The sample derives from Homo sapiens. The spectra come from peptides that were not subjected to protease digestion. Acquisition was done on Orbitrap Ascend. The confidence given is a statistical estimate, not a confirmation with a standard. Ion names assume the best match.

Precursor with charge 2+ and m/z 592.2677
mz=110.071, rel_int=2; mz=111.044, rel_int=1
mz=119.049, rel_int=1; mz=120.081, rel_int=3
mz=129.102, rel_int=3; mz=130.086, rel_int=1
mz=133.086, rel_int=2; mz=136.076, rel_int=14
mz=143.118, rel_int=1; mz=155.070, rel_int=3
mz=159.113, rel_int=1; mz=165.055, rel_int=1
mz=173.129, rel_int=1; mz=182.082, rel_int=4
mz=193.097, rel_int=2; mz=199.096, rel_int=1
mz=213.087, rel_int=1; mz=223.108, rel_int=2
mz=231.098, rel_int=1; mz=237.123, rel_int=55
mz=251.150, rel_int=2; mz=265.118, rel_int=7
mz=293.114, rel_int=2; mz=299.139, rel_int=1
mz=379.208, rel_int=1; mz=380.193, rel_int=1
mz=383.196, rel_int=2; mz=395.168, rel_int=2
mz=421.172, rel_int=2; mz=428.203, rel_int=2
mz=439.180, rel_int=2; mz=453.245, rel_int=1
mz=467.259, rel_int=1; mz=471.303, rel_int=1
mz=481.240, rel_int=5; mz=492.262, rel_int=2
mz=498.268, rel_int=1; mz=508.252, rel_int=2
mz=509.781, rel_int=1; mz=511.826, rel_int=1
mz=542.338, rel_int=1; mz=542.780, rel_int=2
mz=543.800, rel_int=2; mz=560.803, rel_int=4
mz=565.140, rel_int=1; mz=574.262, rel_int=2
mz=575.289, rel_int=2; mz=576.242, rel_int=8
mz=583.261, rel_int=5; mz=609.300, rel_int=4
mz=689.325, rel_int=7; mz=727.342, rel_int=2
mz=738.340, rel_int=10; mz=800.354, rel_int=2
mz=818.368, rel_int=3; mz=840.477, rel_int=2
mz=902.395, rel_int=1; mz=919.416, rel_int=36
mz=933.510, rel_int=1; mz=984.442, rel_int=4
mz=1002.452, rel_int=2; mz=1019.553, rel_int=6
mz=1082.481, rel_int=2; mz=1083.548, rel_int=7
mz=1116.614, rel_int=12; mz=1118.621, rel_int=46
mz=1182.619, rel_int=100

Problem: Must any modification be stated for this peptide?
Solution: No reportable modification.

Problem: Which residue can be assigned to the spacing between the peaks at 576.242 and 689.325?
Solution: Taking the difference yields 113.083, in agreement with leucine or isoleucine (L/I), residue mass 113.084.

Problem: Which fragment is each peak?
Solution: 182.082 = y1+ +Y | 439.180 = y3+ +QE | 576.242 = y4+ +H | 689.325 = y5+ +I | 818.368 = y6+ +E | 919.416 = y7+ +T | 1082.481 = y8+ +Y | 265.118 = b2+ +TY | 1002.452 = b8+ | 293.114 = y2-H2O+ | 421.172 = y3-H2O+ | 800.354 = y6-H2O+ | 902.395 = y7-NH3+ | 727.342 = b6-H2O+ | 428.203 = b7-H2O++ | 984.442 = b8-H2O+ | 237.123 = a2+ | 583.261 = precursor-H2O++ | 379.208 = int(IHQ) | 380.193 = int(EIH) | 395.168 = int(HQE) | 481.240 = int(TEIH) | 508.252 = int(EIHQ) | 110.071 = imm H | 136.076 = imm Y

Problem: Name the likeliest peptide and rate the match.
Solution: {"TYTEIHQEY": "99%"}

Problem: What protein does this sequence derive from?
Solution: Cilia- and flagella-associated protein 36 (CFAP36, Q96G28), residues 49 to 57.

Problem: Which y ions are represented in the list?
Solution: y1, y3, y4, y5, y6, y7 and y8.